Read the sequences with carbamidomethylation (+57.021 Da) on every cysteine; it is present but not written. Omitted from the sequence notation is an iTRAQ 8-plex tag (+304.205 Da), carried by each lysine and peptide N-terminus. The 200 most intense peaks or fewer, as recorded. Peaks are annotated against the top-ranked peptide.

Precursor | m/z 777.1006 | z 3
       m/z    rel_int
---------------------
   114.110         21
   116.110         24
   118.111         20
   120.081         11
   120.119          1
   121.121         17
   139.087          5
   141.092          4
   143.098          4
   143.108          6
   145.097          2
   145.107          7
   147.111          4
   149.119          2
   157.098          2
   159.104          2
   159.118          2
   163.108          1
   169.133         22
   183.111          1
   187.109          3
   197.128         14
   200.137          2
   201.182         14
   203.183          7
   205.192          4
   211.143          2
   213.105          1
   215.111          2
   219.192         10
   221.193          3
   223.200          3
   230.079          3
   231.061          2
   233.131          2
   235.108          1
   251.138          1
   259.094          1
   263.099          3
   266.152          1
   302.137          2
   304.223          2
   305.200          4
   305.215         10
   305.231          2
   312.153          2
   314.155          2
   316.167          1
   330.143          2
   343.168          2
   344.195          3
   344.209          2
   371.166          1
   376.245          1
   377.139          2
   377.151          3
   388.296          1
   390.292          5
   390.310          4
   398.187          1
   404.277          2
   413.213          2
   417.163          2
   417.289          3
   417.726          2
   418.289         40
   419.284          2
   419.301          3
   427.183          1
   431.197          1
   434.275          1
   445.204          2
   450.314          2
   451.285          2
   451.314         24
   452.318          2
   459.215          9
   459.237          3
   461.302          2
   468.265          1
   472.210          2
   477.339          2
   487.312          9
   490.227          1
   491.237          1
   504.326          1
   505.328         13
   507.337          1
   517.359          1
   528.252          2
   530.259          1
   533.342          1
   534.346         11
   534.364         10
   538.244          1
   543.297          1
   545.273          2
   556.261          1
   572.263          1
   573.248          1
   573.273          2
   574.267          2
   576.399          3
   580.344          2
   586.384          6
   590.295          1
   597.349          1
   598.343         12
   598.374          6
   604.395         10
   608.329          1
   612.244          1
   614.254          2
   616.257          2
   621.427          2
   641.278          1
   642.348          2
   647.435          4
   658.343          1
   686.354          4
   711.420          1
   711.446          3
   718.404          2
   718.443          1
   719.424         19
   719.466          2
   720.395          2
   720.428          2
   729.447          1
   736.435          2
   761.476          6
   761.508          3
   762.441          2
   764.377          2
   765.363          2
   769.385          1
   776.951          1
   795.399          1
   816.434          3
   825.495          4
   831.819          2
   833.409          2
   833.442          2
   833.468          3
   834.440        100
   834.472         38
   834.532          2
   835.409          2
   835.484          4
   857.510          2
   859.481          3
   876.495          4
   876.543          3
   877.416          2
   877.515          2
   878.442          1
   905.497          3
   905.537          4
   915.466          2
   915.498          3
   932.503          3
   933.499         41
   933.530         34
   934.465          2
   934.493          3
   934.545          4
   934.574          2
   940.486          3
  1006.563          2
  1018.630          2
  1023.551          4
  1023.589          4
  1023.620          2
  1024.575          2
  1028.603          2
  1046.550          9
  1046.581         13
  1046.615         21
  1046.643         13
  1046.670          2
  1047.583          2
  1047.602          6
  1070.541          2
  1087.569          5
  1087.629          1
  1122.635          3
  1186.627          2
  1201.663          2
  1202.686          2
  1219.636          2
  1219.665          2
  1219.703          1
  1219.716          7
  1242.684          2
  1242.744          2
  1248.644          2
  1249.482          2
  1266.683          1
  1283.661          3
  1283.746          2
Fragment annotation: 114.110 reporter ion, 116.110 reporter ion, 118.111 reporter ion, 120.119 reporter ion, 121.121 reporter ion, 169.133 internal-PV-CO, 197.128 internal-PV, 211.143 internal-LP, 230.079 internal-DN, 231.061 internal-DD, 302.137 internal-SVD, 344.195 internal-PVF, 417.163 internal-SVDD, 418.289 b1+, 451.314 y1+, 452.318 y1+ iso1, 477.339 a2+, 487.312 b2-H2O+, 490.227 internal-FDNL, 505.328 b2+, 576.399 a3+, 580.344 y2-H2O+, 586.384 b3-H2O+, 598.343 y2+, 604.395 b3+, 642.348 y8++, 647.435 y3-CH4SO+, 686.354 internal-PVFDNL, 711.446 y3+, 719.424 b4+, 720.428 b4+ iso1, 761.476 y4-CH4SO+, 816.434 b5-H2O+, 825.495 y4+, 834.440 b5+, 915.498 b6-H2O+, 933.530 b6+, 1028.603 b7-H2O+, 1046.615 b7+, 1070.541 y6-NH3+, 1087.569 y6+, 1186.627 y7+, 1219.703 y8-CH4SO+, 1242.744 b9+, 1266.683 y8-NH3+
Best hit: ISVDDVLPVFDNLM[+15.9949]K (99%)
Calculated mass: 2328.2860 Da; Bonds covered: 13 of 14; Order not fixed by the main ion series: F10-D11

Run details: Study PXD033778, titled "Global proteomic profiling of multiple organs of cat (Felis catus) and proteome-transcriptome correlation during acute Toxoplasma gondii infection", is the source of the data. The sample comes from Felis catus. Digestion was done with trypsin. The instrument was TripleTOF 5600.